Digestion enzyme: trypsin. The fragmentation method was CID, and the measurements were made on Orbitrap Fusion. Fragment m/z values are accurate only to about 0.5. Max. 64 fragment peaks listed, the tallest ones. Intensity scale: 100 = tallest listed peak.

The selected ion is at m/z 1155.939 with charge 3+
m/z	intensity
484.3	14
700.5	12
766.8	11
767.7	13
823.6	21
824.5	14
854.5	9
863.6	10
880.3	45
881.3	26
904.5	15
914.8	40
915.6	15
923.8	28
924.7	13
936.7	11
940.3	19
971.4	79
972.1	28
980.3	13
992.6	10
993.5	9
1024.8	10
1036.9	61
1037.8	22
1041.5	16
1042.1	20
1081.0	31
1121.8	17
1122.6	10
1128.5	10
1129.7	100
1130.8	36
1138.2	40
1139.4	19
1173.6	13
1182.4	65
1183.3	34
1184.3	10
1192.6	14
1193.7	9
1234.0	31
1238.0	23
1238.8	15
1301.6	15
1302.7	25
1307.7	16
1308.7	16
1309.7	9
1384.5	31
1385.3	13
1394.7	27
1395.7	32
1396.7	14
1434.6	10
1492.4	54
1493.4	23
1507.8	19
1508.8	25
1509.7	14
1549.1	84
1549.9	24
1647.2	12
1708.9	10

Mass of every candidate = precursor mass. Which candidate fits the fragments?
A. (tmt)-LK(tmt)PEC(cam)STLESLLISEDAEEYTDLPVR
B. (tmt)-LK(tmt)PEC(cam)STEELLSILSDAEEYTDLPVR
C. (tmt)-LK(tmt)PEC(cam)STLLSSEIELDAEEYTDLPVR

(tmt)-LK(tmt)PEC(cam)STEELLSILSDAEEYTDLPVR, labeled B. How many b and y ions does each candidate match? 12 for A, 19 for B and 12 for C.

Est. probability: 0.99
What each peak is: y4 (484.3), y6 or b2 (700.5), b9²⁺ (766.8), b10²⁺ (823.6), y15²⁺ (854.5), y7 (863.6), b11²⁺ (880.3), b12²⁺ (923.8), b13²⁺ (980.3), y8 (992.6), b14²⁺ (1036.9), y25³⁺ (1042.1), y9 (1121.8), b6 (1173.6), y10 (1192.6), y10+i (1193.7), b18²⁺ (1238.0), y11 (1307.7), y11+i (1308.7), y12 (1394.7), b21²⁺ (1434.6), y13 (1507.8)